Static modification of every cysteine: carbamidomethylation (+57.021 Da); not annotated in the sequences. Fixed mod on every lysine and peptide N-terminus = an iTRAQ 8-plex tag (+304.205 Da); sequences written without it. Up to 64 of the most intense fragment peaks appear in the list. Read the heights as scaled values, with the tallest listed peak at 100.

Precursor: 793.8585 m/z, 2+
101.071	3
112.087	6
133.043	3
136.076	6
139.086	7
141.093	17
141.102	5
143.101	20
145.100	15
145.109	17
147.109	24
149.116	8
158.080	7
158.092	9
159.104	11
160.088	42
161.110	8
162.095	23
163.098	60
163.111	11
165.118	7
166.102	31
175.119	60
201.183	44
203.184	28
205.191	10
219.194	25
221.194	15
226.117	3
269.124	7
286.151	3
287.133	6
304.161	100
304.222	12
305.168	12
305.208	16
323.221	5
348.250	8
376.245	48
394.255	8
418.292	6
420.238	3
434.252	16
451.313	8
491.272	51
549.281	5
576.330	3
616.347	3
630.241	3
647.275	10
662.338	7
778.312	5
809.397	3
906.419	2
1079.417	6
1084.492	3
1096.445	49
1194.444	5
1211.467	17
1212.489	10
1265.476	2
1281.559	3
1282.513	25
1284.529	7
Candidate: AN[+0.9840]GNFMGGNDER
Estimated probability: 0.99
PTMs: deamidation on N2 | Formula: C57[13C]7H99N20[15N]O24S | Error: -4.6 ppm | Protein match: ATP-dependent zinc metalloprotease FtsH (ftsH, B0JL29) | Residues: 278-289 | Precursor neutral mass: 1585.702 Da | Residues whose order the peaks leave open: G3-N4, G7-D10
Identified fragments: 175.119 [y1]; 304.161 [y2]; 647.275 [y6]; 778.312 [y7]; 1096.445 [y10]; 1211.467 [y11]; 376.245 [b1]; 491.272 [b2]; 662.338 [b4]; 809.397 [b5]; 158.092 [y1-NH3]; 286.151 [y2-H2O]; 287.133 [y2-NH3]; 630.241 [y6-NH3]; 1079.417 [y10-NH3]; 1194.444 [y11-NH3]; 348.250 [a1]; 112.087 [R-NH3 immonium]

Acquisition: Sample organism: Microcystis aeruginosa. Sample details: strain: FACHB-905; material: cells; medium: BG-11 with varied phosphorus; time: 7 days; mixed conditions: phosphorus 5.4 mg/L (2 replicates), 0.054 mg/L (3 replicates), 0 mg/L (3 replicates); fraction: SCX fraction 5. Proteolysis was carried out with trypsin. Peptides were fragmented with HCD and the spectra were recorded on Q Exactive HF.